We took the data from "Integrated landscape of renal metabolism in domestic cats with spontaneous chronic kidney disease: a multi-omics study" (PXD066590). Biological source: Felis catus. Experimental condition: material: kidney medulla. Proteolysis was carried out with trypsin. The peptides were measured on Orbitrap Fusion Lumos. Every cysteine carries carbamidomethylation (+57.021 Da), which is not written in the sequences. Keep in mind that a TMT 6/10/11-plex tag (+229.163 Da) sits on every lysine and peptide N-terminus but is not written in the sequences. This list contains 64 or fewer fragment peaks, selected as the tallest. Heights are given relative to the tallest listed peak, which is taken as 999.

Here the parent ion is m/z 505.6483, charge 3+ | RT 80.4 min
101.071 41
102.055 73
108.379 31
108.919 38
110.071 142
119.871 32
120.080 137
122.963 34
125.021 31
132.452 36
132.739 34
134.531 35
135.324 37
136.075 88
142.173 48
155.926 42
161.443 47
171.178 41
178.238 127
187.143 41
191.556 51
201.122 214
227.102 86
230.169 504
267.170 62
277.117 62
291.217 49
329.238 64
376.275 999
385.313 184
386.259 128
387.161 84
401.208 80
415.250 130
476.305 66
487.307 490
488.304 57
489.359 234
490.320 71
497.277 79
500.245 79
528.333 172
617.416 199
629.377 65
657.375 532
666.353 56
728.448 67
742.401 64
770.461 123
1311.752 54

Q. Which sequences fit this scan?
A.
1. GQLELQQLK, probability 0.99

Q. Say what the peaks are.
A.
y1	376.28
b4	657.38
cleaved tag	230.17
y2	489.36
y3	617.42
b3	528.33
b2	415.25
b5	770.46
immonium E	102.06
y4-NH3	728.45
a4	629.38
immonium Q	101.07

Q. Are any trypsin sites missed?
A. Missed cleavages: none.

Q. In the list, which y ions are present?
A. y1, y2 and y3.